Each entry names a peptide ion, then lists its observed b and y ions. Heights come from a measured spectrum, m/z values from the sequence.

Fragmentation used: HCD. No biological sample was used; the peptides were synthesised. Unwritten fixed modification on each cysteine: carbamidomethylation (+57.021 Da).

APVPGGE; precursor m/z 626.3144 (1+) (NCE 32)
458.225,0.040 "y5"
422.240,0.020 "b5"
359.156,1.000 "y4"
268.166,0.040 "b3"
262.103,0.050 "y3"
205.082,0.030 "y2"
169.097,0.070 "b2"

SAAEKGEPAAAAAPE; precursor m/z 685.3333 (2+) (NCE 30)
1125.553,0.230 "b13"
1054.516,0.050 "b12"
983.479,0.050 "b11"
912.442,0.070 "b10"
841.405,0.030 "b9"
673.315,0.080 "b7"
563.280,0.010 "b13 2+"
527.762,0.050 "b12 2+"
492.243,0.220 "b11 2+"
456.725,0.180 "b10 2+"
421.206,0.020 "b9 2+"
359.156,0.020 "b4"
316.150,0.070 "y3"
245.113,1.000 "y2"
230.114,0.010 "b3"

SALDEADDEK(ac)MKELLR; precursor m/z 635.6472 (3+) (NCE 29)
1318.667,0.020 "y10"
1203.640,0.030 "y9"
1088.613,0.020 "y8"
959.571,0.030 "y7"
909.451,0.020 "y15 2+"
873.933,0.450 "y14 2+"
817.391,1.000 "y13 2+"
809.369,0.010 "b14 2+"
789.465,0.060 "y6"
759.877,0.410 "y12 2+"
695.356,0.380 "y11 2+"
659.837,0.200 "y10 2+"
658.425,0.040 "y5"
602.324,0.100 "y9 2+"
544.810,0.060 "y8 2+"
530.330,0.050 "y4"
516.230,0.010 "b5"
480.289,0.030 "y7 2+"
401.287,0.030 "y3"
387.187,0.030 "b4"
288.203,0.020 "y2"
272.160,0.050 "b3"
175.119,0.040 "y1"
159.076,0.180 "b2"

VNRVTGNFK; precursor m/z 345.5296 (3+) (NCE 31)
741.400,0.020 "b7"
665.362,0.040 "y6"
566.293,0.140 "y5"
468.257,1.000 "y8 2+"
465.246,0.180 "y4"
411.235,0.100 "y7 2+"
408.224,0.040 "y3"
370.220,0.170 "b3"
294.181,0.270 "y2"
185.614,0.030 "b3 2+"
147.113,0.330 "y1"

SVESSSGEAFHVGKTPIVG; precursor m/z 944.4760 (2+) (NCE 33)
1572.802,0.110 "y16"
1402.660,0.110 "b14"
1398.738,0.150 "y14"
1311.706,0.140 "y13"
1274.565,0.100 "b13"
1217.543,0.270 "b12"
1125.641,0.100 "y11"
1118.475,0.270 "b11"
907.536,0.270 "y9"
770.477,0.100 "y8"
671.409,0.180 "y7"
486.292,0.120 "y5"
403.182,0.140 "b4"
385.245,0.580 "y4"
316.150,0.320 "b3"
187.108,1.000 "b2"
175.108,0.070 "y2"

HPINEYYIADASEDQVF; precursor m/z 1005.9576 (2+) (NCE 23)
1746.761,0.080 "b15"
1618.702,0.080 "b14"
1503.675,0.110 "b13"
1374.632,0.130 "b12"
1287.600,0.380 "b11"
1257.563,0.030 "y11"
1216.563,0.210 "b10"
1101.536,0.430 "b9"
1094.500,0.050 "y10"
1030.499,0.600 "b8"
981.416,0.090 "y9"
923.418,1.000 "b16 2+"
917.415,0.320 "b7"
910.379,0.040 "y8"
873.884,0.310 "b15 2+"
809.855,0.190 "b14 2+"
795.352,0.050 "y7"
754.352,0.170 "b6"
752.341,0.060 "b13 2+"
724.315,0.070 "y6"
687.820,0.150 "b12 2+"
644.304,0.300 "b11 2+"
637.283,0.030 "y5"
608.785,0.200 "b10 2+"
591.289,0.050 "b5"
551.272,0.080 "b9 2+"
515.753,0.070 "b8 2+"
508.240,0.060 "y4"
462.246,0.020 "b4"
393.213,0.060 "y3"
348.203,0.040 "b3"
265.155,0.170 "y2"
235.119,0.080 "b2"
166.086,0.040 "y1"

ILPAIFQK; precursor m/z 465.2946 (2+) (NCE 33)
816.498,0.030 "y7"
703.414,1.000 "y6"
606.361,0.420 "y5"
535.324,0.300 "y4"
422.240,0.420 "y3"
352.211,0.880 "y6 2+"
324.228,0.010 "b3"
275.171,0.170 "y2"
227.175,0.200 "b2"
147.113,0.320 "y1"

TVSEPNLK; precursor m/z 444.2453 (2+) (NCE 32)
786.436,0.030 "y7"
687.367,1.000 "y6"
600.335,0.040 "y5"
514.251,0.010 "b5"
471.293,0.980 "y4"
374.240,0.040 "y3"
288.155,0.020 "b3"
260.197,0.120 "y2"
201.123,0.360 "b2"
147.113,0.160 "y1"

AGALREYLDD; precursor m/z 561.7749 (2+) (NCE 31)
1051.505,0.120 "y9"
994.484,0.100 "y8"
989.505,0.310 "b9"
923.447,0.140 "y7"
874.478,0.890 "b8"
810.363,0.150 "y6"
761.394,0.780 "b7"
598.331,0.190 "b6"
495.256,0.050 "b9 2+"
469.288,0.120 "b5"
362.156,0.080 "y3"
313.187,0.050 "b4"
249.072,1.000 "y2"
200.103,0.160 "b3"
134.045,0.400 "y1"
129.066,0.190 "b2"

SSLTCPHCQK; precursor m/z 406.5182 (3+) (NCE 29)
930.392,0.190 "y7"
829.344,0.130 "y6"
669.314,1.000 "y5"
572.261,0.230 "y4"
565.758,0.040 "y9 2+"
522.242,0.120 "y8 2+"
465.700,0.270 "y7 2+"
435.202,0.230 "y3"
415.176,0.200 "y6 2+"
335.160,0.120 "y5 2+"
286.634,0.070 "y4 2+"
175.071,0.200 "b2"
147.113,0.080 "y1"

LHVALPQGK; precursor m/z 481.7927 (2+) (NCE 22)
816.473,0.010 "b8"
759.451,0.030 "b7"
712.435,1.000 "y7"
613.367,0.460 "y6"
542.330,0.080 "y5"
534.340,0.120 "b5"
429.246,0.210 "y4"
425.251,0.540 "y8 2+"
421.256,0.060 "b4"
350.219,0.330 "b3"
251.150,0.750 "b2"
204.134,0.040 "y2"

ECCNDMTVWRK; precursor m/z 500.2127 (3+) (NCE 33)
1049.520,0.090 "y8"
935.477,0.220 "y7"
820.450,0.290 "y6"
689.409,1.000 "y5"
685.294,0.120 "y10 2+"
679.181,0.120 "b5"
605.279,0.910 "y9 2+"
588.362,0.700 "y4"
564.154,0.020 "b4"
525.263,0.410 "y8 2+"
489.293,0.970 "y3"
468.242,0.190 "y7 2+"
450.111,0.020 "b3"
410.729,0.220 "y6 2+"
345.208,0.130 "y5 2+"
303.214,0.180 "y2"
294.684,0.100 "y4 2+"
290.081,0.070 "b2"
245.150,0.030 "y3 2+"
147.113,0.300 "y1"